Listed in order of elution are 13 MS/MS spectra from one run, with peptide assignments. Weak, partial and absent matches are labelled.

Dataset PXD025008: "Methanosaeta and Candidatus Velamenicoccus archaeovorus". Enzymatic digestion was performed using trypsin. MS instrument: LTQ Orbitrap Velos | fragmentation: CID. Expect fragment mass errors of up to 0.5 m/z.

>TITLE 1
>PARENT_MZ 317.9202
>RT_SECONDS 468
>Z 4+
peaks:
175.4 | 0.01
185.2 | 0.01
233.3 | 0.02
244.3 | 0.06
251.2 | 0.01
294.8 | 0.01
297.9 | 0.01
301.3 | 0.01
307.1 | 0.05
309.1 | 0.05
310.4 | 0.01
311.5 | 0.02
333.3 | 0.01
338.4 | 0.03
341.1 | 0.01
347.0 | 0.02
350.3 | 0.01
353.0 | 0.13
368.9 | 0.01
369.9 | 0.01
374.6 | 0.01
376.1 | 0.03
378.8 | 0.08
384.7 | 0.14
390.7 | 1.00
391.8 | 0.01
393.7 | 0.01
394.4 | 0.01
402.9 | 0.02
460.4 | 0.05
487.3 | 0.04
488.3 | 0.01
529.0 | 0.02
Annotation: 487.3: y4 | 244.3: y4^2 | 338.4: y6^2 +ST | 402.9: y7^2 +E | 460.4: y8^2 +D | 529.0: y9^2 +H | 353.0: y9^3 | 390.7: y10^3 +I | 384.7: y10-H2O^3 | 488.3: y4 M+1
Shortlist:
1) VIHDESTPSRK (confidence 0.99)
Mods: none
Share of listed intensity explained: 77%
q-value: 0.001
Measured neutral mass: 1267.652 Da

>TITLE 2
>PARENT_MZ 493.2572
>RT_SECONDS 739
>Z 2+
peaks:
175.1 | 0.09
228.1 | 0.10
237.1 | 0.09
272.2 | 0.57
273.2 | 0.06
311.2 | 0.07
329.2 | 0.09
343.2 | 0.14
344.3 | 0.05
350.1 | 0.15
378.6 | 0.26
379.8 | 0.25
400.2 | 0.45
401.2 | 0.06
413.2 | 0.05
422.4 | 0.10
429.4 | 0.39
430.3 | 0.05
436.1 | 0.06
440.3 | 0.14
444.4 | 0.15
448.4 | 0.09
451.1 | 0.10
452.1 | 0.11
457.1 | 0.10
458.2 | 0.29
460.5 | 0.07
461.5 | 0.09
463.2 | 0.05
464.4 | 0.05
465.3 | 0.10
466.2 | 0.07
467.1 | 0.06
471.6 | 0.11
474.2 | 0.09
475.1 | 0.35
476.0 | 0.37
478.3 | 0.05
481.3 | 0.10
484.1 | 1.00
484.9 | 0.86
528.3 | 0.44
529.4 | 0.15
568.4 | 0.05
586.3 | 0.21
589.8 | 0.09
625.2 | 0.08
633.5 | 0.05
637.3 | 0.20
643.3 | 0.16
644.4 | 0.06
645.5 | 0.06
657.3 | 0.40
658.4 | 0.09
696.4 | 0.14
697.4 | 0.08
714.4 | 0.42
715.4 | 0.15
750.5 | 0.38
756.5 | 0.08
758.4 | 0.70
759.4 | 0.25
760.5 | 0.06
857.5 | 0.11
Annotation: 175.1: y1 +R | 272.2: y2 +P | 343.2: y3 +A | 400.2: y4 +G | 528.3: y5 +Q | 657.3: y6 +E | 758.4: y7 +T | 379.8: y7^2 | 857.5: y8 +V | 429.4: y8^2 | 228.1: b3 +AGV | 329.2: b4 +T | 458.2: b5 +E | 586.3: b6 +Q | 643.3: b7 +G | 714.4: b8 +A | 311.2: b4-H2O | 440.3: b5-H2O | 568.4: b6-H2O | 625.2: b7-H2O | 696.4: b8-H2O | 484.1: p-H2O^2 | 401.2: y4 M+1 | 529.4: y5 M+1 | 644.4: b7 M+1 | 658.4: y6 M+1 | 715.4: b8 M+1 | 759.4: y7 M+1
Shortlist:
1) AGVTEQGAPR (confidence 0.99)
Mods: none
Share of listed intensity explained: 59%
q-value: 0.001
Measured neutral mass: 984.500 Da

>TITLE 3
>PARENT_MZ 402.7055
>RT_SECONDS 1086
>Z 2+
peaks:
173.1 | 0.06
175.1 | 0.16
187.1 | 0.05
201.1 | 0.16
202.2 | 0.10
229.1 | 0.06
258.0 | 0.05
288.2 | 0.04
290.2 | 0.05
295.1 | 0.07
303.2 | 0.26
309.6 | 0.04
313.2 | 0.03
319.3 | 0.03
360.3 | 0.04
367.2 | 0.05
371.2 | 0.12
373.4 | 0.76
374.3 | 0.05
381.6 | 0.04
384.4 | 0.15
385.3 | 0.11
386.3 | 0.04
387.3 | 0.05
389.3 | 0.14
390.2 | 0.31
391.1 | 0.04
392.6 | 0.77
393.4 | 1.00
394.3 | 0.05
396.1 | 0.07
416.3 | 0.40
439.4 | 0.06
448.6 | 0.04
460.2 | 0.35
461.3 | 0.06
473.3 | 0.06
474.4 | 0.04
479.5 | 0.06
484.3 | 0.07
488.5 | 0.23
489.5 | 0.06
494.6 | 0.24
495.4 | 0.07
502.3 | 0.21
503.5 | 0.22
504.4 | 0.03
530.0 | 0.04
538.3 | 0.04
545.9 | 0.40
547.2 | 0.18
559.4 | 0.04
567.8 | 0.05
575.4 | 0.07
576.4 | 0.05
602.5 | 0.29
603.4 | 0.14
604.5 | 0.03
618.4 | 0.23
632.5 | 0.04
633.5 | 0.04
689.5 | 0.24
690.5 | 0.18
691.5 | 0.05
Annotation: 175.1: y1 +R | 303.2: y3 +GA | 416.3: y4 +I | 547.2: y5 +M | 618.4: y6 +A | 187.1: b2 +AD | 389.3: b4 +AM | 502.3: b5 +I | 559.4: b6 +G | 371.2: b4-H2O | 484.3: b5-H2O | 393.4: p-H2O^2
Shortlist:
1) ADAMIGAR (confidence 0.99)
Mods: none
Share of listed intensity explained: 31%
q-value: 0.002
Measured neutral mass: 803.396 Da

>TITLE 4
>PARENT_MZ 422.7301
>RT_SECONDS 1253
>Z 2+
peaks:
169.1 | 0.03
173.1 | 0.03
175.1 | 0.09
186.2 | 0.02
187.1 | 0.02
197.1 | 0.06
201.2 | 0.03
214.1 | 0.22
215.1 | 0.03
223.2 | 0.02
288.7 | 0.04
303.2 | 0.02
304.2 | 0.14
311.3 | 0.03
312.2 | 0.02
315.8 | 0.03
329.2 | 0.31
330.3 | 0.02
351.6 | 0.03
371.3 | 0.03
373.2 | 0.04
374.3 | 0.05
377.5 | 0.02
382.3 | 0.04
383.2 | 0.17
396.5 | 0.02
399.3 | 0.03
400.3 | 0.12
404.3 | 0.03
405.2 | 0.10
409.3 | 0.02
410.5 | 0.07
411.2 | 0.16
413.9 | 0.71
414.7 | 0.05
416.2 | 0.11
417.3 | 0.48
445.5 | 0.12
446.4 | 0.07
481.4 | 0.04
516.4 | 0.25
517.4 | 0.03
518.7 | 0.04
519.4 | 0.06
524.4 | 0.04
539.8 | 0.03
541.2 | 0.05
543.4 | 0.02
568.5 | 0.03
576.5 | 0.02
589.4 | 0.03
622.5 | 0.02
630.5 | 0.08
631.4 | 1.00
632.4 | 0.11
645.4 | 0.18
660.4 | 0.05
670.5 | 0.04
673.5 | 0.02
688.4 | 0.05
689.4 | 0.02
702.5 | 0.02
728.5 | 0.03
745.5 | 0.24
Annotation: 175.1: y1 +R | 304.2: y2 +E | 417.3: y3 +L | 516.4: y4 +V | 631.4: y5 +D | 745.5: y6 +N | 214.1: b2 +VN | 329.2: b3 +D | 670.5: b6 +VLE | 399.3: y3-H2O | 197.1: b2-NH3 | 411.2: b4-NH3 | 186.2: a2 | 400.3: y3-NH3 or a4 | 413.9: p-H2O^2 | 517.4: y4 M+1 | 632.4: y5 M+1
Shortlist:
1) VNDVLER (confidence 0.99)
Mods: none
Share of listed intensity explained: 65%
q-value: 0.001
Measured neutral mass: 843.446 Da

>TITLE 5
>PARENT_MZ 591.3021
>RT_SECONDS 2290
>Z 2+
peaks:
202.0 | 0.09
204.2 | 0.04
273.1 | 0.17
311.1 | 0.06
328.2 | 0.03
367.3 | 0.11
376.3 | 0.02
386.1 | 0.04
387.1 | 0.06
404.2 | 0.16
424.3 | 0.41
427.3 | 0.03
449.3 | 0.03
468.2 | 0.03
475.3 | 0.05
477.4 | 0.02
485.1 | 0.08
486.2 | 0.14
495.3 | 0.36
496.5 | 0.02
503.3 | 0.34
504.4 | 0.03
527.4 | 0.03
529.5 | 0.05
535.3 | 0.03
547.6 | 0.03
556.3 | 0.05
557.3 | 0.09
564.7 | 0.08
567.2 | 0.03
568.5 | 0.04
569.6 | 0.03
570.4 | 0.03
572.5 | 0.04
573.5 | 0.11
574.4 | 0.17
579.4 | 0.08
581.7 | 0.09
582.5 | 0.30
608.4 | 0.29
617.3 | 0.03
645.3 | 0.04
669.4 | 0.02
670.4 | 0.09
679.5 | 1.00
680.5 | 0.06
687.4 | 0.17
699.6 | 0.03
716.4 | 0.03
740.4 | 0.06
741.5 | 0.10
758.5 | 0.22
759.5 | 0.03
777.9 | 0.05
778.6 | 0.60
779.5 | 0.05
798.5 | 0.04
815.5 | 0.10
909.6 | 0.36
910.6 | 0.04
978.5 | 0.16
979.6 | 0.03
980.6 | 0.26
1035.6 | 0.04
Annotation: 204.2: y2 +GK | 367.3: y3 +Y | 424.3: y4 +G | 495.3: y5 +A | 608.4: y6 +I | 679.5: y7 +A | 778.6: y8 +V | 909.6: y9 +M | 980.6: y10 +A | 202.0: b2 +SN | 273.1: b3 +A | 404.2: b4 +M | 503.3: b5 +V | 574.4: b6 +A | 687.4: b7 +I | 758.5: b8 +A | 815.5: b9 +G | 978.5: b10 +Y | 1035.6: b11 +G | 477.4: y5-H2O | 387.1: b4-NH3 | 486.2: b5-NH3 | 556.3: b6-H2O | 557.3: b6-NH3 | 669.4: b7-H2O | 670.4: b7-NH3 | 740.4: b8-H2O | 741.5: b8-NH3 | 798.5: b9-NH3 | 376.3: a4 | 475.3: a5 | 582.5: p-H2O^2 | 496.5: y5 M+1 | 504.4: b5 M+1 | 680.5: y7 M+1 | 759.5: b8 M+1 | 779.5: y8 M+1 | 910.6: y9 M+1 | 979.6: b10 M+1
Shortlist:
1) SNAMVAIAGYGK (confidence 0.99)
Mods: none
Share of listed intensity explained: 85%
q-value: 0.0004
Measured neutral mass: 1180.590 Da

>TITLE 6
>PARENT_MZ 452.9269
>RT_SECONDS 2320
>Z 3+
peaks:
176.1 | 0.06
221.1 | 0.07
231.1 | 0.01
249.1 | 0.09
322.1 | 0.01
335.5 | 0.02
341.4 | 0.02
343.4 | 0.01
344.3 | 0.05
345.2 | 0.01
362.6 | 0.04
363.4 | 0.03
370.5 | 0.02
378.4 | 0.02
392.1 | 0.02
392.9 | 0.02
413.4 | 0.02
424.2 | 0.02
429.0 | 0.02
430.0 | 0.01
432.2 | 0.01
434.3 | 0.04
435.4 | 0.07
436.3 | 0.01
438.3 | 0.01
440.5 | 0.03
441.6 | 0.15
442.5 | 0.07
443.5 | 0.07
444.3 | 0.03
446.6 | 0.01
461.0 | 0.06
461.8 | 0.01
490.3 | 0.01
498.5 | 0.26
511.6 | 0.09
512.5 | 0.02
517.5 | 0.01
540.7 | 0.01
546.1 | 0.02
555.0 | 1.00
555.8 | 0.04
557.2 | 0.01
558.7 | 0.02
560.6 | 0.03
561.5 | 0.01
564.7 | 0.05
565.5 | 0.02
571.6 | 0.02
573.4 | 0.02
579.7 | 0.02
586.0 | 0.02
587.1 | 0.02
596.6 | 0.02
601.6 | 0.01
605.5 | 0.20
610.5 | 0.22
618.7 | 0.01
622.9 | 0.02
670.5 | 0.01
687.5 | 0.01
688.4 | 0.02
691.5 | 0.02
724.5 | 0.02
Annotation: 560.6: y5 | 441.6: y8^2 +GHQ | 498.5: y9^2 +I | 555.0: y10^2 +I | 605.5: y11^2 +T | 249.1: b2 +FT | 443.5: y4-H2O | 344.3: b3-H2O | 561.5: y5 M+1
Shortlist:
1) FTIIGHQVNSIK (confidence 0.99)
Mods: none
Share of listed intensity explained: 54%
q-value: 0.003
Measured neutral mass: 1355.759 Da

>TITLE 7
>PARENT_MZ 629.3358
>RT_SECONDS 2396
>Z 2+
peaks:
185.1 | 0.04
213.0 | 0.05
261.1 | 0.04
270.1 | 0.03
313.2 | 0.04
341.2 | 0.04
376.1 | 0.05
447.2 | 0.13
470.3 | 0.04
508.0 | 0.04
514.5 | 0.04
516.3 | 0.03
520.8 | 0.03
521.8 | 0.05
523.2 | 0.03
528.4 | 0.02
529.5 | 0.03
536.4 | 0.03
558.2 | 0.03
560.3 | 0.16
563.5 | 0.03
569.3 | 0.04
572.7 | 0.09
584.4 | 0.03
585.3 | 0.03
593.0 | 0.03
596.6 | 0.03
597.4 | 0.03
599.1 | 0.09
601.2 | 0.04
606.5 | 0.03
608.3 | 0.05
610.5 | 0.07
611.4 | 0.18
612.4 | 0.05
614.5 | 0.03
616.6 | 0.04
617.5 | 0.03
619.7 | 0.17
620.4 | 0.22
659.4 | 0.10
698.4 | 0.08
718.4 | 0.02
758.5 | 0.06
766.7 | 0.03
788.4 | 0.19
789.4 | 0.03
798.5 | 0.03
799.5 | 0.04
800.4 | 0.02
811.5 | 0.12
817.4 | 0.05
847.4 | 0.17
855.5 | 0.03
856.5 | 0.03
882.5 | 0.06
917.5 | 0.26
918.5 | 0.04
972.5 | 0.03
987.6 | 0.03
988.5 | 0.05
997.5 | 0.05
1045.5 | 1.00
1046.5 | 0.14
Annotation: 261.1: y3 +GGK | 376.1: y4 +D | 447.2: y5 +A | 560.3: y6 +L | 659.4: y7 +V | 788.4: y8 +E | 917.5: y9 +E | 988.5: y10 +A | 1045.5: y11 +G | 523.2: y11^2 | 572.7: y12^2 +V | 270.1: b3 +IVG | 341.2: b4 +A | 470.3: b5 +E | 599.1: b6 +E | 698.4: b7 +V | 811.5: b8 +L | 882.5: b9 +A | 997.5: b10 +D | 185.1: a2 | 313.2: a4 | 620.4: p-H2O^2 | 789.4: y8 M+1 | 918.5: y9 M+1 | 1046.5: y11 M+1
Shortlist:
1) IVGAEEVLADGGK (confidence 0.99)
Mods: none
Share of listed intensity explained: 64%
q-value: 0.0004
Measured neutral mass: 1256.657 Da

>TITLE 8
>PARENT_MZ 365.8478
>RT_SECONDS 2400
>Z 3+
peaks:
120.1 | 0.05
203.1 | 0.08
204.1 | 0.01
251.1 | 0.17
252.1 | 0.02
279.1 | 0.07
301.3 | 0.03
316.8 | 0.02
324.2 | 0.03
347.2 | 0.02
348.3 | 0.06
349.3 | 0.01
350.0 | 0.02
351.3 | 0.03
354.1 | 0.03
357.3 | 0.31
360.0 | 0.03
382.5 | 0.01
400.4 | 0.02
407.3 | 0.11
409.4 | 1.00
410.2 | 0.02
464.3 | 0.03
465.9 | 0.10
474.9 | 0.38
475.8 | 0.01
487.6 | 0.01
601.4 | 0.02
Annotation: 351.3: y3 +FGK | 464.3: y4 +L | 601.4: y5 +H | 301.3: y5^2 | 409.4: y7^2 +SE | 474.9: y8^2 +M | 279.1: b2 +FM | 316.8: b5^2 +SEH | 400.4: y7-H2O^2 | 465.9: y8-H2O^2 | 348.3: b3-H2O | 251.1: a2 | 360.0: p-H2O^3
Shortlist:
1) FMSEHLFGK (confidence 0.99)
Mods: none
Share of listed intensity explained: 72%
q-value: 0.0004
Measured neutral mass: 1094.522 Da

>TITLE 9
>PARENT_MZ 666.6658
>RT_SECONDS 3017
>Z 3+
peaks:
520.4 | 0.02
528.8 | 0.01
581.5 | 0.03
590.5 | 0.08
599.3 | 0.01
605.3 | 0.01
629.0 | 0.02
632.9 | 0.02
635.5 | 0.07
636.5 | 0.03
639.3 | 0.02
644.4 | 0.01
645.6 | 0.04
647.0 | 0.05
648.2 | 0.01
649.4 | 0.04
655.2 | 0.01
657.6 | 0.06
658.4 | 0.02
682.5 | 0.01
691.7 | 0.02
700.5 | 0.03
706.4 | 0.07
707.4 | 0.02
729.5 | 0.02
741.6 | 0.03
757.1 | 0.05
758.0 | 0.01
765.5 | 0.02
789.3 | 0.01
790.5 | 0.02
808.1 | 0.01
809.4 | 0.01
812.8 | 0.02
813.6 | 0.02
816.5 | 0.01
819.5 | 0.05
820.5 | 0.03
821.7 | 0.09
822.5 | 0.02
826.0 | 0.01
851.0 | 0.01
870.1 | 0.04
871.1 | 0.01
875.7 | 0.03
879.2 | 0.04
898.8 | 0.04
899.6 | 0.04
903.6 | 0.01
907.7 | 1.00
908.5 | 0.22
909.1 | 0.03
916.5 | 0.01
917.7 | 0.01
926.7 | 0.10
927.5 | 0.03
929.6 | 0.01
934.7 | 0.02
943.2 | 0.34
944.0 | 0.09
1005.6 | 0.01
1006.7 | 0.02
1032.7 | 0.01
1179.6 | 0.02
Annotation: 635.5: y5 | 706.4: y6 +A | 819.5: y7 +L | 757.1: y13^2 | 821.7: y14^2 +E | 879.2: y15^2 +D | 907.7: y16^2 +G | 943.2: y17^2 +A | 590.5: b11^2 | 647.0: b12^2 +L | 926.7: b17^2 | 636.5: y5 M+1 | 707.4: y6 M+1 | 820.5: y7 M+1
Shortlist:
1) IAGDELEHQGELADM[+15.9949]IIK (confidence 0.99)
Mods: oxidation on M15
Share of listed intensity explained: 61%
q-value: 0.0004
Measured neutral mass: 1996.976 Da

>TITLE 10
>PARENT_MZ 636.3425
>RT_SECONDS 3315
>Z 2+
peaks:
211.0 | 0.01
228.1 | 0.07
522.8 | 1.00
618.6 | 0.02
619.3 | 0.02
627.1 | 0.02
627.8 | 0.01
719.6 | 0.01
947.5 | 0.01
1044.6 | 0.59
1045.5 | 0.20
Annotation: 947.5: y8 | 1044.6: y9 +P | 522.8: y9^2 | 228.1: b2 +VQ | 1045.5: y9 M+1
Shortlist:
1) VQPPVWAEFAK (confidence 0.60)
Measured neutral mass: 1270.670 Da

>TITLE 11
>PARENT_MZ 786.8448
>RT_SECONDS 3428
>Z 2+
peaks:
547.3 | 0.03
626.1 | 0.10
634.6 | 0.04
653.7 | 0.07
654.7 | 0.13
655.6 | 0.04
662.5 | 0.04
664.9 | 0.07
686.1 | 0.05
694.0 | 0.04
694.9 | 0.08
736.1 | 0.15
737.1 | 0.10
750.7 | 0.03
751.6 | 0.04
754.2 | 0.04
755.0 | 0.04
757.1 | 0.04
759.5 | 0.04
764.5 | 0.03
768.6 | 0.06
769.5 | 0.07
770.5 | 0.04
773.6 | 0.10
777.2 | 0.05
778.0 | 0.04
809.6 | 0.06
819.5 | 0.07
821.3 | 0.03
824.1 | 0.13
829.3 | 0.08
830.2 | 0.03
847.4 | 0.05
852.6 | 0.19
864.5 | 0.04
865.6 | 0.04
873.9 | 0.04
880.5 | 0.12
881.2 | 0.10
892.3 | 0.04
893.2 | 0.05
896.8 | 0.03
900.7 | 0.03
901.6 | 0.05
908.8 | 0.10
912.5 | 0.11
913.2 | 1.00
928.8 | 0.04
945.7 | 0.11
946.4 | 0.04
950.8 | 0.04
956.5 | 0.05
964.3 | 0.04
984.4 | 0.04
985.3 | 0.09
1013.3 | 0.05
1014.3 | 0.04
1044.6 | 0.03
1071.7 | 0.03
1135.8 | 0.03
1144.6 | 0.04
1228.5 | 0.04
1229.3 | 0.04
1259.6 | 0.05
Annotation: 547.3: y4 | 662.5: y5 +D | 956.5: y7 +M[+15.9949]F | 1144.6: y9 +GM | 1259.6: y10 +D | 694.9: y11^2 +E
Shortlist:
1) LAEDGMM[+15.9949]FDMLQR (confidence 0.80)
2) LAEDGM[+15.9949]MFDMLQR (confidence 0.10)
Measured neutral mass: 1571.675 Da

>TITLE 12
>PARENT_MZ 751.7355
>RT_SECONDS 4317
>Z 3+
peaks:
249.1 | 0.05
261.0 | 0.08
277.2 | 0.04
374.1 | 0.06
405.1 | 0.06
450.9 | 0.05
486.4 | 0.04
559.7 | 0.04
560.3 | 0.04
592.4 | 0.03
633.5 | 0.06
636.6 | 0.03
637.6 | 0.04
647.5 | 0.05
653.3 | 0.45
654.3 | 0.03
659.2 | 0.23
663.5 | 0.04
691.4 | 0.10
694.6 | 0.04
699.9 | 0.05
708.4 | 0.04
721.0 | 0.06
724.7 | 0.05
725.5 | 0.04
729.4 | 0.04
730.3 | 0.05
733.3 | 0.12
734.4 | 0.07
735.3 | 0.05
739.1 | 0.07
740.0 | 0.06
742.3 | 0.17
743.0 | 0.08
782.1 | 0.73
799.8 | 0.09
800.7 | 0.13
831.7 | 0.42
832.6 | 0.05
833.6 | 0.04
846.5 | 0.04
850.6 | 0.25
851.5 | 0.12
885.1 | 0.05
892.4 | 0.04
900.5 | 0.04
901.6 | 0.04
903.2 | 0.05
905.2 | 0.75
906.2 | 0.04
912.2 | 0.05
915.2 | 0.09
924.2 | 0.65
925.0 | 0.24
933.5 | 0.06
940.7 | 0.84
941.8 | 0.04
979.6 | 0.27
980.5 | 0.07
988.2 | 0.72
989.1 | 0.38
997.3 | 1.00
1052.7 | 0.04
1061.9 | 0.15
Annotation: 729.4: y7 | 933.5: y9 +GF | 782.1: y16^2 | 831.7: y17^2 +V | 905.2: y18^2 +F | 997.3: y20^2 +IA | 1061.9: y21^2 +E | 261.0: b2 +ME | 592.4: b5 +IAF | 691.4: b6 +V | 892.4: b9 +GGS | 988.2: y20-H2O^2 | 659.2: y20-H2O^3 | 940.7: y19^2 or b19^2
Shortlist:
1) MEIAFVGGSESVLGFNLAGVKK (confidence 0.90)
Mods: none
Share of listed intensity explained: 52%
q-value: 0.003
Measured neutral mass: 2252.185 Da

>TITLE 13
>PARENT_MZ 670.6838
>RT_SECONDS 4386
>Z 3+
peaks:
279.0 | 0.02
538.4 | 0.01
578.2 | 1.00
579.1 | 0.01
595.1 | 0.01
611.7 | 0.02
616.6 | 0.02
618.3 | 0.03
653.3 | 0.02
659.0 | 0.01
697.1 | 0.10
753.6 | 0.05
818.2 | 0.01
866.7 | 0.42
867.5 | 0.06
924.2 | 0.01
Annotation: 697.1: y13^2 | 866.7: y16^2 +PEI | 578.2: y16^3 | 616.6: y17^3 +D | 279.0: b2 +YD | 618.3: b5 +PEI
Shortlist:
1) YDPEIGIFGMDVSVALKR (confidence 0.90)
Mods: none
Share of listed intensity explained: 88%
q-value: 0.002
Measured neutral mass: 2009.030 Da